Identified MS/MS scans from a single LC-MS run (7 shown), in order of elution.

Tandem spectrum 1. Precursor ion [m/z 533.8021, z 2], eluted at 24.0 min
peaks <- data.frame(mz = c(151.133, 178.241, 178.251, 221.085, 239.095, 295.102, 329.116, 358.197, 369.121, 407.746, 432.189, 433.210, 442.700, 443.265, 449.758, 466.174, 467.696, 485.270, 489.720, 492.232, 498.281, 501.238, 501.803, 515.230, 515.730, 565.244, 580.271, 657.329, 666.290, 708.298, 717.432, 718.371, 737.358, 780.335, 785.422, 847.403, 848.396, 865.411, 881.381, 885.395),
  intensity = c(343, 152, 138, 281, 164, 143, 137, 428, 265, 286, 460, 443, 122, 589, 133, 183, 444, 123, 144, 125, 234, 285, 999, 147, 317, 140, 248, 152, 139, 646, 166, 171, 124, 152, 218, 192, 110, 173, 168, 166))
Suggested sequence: APLKSKM[Oxidation]IY
Match probability: 90%
Formula: C49H83N11O13S | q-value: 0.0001
Interpreted peaks: y5+ = 657.329, y6+ = 785.422, y7++ = 449.758, y8++ = 498.281, b8++ = 443.265, p-CH4SO++ = 501.803

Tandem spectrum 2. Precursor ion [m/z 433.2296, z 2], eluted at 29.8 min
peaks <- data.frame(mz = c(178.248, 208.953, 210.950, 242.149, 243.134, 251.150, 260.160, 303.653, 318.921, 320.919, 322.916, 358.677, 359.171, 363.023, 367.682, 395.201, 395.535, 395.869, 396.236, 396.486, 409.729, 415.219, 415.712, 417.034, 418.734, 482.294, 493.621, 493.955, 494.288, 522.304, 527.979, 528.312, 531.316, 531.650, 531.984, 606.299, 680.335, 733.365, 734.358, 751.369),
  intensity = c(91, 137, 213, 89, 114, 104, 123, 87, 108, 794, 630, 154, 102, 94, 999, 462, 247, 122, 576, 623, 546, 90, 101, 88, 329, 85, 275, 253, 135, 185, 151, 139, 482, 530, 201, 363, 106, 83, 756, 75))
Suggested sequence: NHAPSVQI
Match probability: 90%
Formula: C37H60N12O12 | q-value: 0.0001 | Organism: Homo sapiens
Interpreted peaks: y2+ = 260.160, b6+ = 606.299, b6++ = 303.653, b7+ = 734.358, b7++ = 367.682, y2-H2O+ = 242.149, y2-NH3+ = 243.134, b7-H2O++ = 358.677, b7-NH3++ = 359.171

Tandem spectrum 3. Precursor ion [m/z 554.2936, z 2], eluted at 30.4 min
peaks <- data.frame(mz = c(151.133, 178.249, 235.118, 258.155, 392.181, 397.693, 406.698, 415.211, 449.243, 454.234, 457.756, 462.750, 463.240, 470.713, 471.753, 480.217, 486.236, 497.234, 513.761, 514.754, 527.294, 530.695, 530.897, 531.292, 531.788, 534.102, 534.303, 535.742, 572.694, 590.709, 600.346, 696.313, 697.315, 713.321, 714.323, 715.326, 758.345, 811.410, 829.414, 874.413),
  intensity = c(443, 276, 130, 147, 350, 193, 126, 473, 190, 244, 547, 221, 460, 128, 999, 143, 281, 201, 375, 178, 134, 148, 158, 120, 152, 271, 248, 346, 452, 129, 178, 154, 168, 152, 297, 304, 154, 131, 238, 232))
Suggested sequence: TRVDKNDIF
Match probability: 99%
Formula: C48H78N14O16 | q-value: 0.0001 | Organism: Homo sapiens
Interpreted peaks: b2+ = 258.155, b5+ = 600.346, b7+ = 829.414, b7++ = 415.211, b8++ = 471.753, b7-H2O+ = 811.410, b7-NH3++ = 406.698, b8-H2O++ = 462.750, b8-NH3++ = 463.240

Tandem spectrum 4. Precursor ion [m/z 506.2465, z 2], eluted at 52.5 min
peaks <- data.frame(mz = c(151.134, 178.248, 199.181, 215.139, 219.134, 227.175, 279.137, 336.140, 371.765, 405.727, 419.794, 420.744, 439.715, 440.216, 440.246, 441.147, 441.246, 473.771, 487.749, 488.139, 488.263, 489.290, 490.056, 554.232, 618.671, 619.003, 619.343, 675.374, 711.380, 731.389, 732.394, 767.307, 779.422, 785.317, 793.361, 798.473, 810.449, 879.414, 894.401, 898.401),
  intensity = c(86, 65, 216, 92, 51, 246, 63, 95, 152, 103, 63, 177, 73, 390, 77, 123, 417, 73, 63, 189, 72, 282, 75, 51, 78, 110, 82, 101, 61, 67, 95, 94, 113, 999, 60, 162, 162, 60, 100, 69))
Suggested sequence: LLGSSALTCM[Oxidation]
Match probability: 90%
Formula: C41H74N10O15S2 | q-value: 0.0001 | Organism: Homo sapiens
Interpreted peaks: y5+ = 554.232, y8+ = 785.317, y9+ = 898.401, b2+ = 227.175, y8-H2O+ = 767.307, b5-H2O+ = 440.246, a2+ = 199.181

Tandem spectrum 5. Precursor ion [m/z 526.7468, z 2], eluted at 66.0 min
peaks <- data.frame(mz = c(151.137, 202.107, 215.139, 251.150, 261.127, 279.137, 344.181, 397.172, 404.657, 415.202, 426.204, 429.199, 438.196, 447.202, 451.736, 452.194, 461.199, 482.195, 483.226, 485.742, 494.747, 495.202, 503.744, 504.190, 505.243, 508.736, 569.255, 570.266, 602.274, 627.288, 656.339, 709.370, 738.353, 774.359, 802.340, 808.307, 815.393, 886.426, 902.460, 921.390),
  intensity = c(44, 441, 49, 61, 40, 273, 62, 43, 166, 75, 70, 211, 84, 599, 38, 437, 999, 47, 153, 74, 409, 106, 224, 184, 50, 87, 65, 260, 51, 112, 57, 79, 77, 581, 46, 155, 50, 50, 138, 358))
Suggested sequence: IHDGFGFM[Oxidation]L
Match probability: 99%
Formula: C49H69N11O13S | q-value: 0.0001 | Organism: Homo sapiens
Interpreted peaks: y2+ = 279.137, y3+ = 426.204, y4+ = 483.226, y7+ = 802.340, b2+ = 251.150, b5+ = 570.266, b6+ = 627.288, b7+ = 774.359, b8+ = 921.390, b8++ = 461.199, y2-CH4SO+ = 215.139, y2-H2O+ = 261.127, b8-H2O++ = 452.194, p-CH4SO++ = 494.747

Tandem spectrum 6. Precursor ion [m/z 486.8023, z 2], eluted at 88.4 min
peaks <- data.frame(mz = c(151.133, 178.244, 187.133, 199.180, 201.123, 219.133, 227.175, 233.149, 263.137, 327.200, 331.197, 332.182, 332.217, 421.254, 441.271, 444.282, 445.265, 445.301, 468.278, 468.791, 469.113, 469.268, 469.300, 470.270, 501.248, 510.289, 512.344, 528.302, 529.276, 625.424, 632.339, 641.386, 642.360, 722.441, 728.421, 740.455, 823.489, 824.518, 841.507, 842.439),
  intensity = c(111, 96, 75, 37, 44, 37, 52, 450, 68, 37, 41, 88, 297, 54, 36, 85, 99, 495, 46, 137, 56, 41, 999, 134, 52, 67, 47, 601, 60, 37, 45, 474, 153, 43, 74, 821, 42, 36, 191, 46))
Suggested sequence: LLDSVLVTL
Match probability: 98%
Formula: C45H81N9O14 | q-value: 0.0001 | Organism: Homo sapiens
Interpreted peaks: y2+ = 233.149, y3+ = 332.217, y4+ = 445.301, b2+ = 227.175, b5+ = 528.302, b6+ = 641.386, b7+ = 740.455, b8+ = 841.507, y7-H2O+ = 728.421, b5-H2O+ = 510.289, b7-H2O+ = 722.441, b8-H2O+ = 823.489, a2+ = 199.180, int. VT = 201.123

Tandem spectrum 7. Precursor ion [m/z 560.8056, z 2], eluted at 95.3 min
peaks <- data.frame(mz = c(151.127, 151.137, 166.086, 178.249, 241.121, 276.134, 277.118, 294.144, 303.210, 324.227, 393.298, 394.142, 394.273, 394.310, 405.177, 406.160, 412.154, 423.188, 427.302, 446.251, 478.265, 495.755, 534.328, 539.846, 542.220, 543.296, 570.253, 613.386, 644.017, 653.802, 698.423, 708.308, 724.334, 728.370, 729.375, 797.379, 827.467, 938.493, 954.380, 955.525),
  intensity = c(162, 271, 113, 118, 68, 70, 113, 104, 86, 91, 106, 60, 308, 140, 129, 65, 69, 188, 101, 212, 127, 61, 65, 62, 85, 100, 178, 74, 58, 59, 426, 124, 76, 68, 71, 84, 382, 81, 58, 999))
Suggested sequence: LPINLFEQF
Match probability: 99%
Formula: C55H81N11O14 | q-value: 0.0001 | Organism: Homo sapiens
Interpreted peaks: y1+ = 166.086, y2+ = 294.144, y3+ = 423.188, y4+ = 570.253, y6+ = 797.379, b3+ = 324.227, b6+ = 698.423, b7+ = 827.467, b8+ = 955.525, y2-H2O+ = 276.134, y2-NH3+ = 277.118, y3-H2O+ = 405.177, y3-NH3+ = 406.160, b5-NH3+ = 534.328, b8-NH3+ = 938.493

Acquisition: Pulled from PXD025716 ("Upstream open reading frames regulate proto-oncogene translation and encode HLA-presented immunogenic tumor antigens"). The sample was obtained from Homo sapiens. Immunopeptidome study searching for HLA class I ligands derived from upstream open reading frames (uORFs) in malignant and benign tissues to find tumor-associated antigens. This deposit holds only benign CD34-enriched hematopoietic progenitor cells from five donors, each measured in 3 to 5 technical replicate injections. HLA class I immunoaffinity purification with pan-HLA antibody W6/32 from CD34-enriched progenitor cells; peptides separated on 25 cm PepMap nano-LC column, 90 min gradient, Orbitrap Fusion Lumos, data-dependent top-speed CID, m/z 400–650. The sample: material: CD34-enriched hematopoietic progenitor cells from mobilized blood; clinical group: benign (no hematological malignancy); extract: HLA class I peptides (W6/32 immunoaffinity); method: nano-LC-MS/MS, Orbitrap Fusion Lumos, CID, positive. Note that the peptides were measured with no protease digestion. Fragmentation = CID.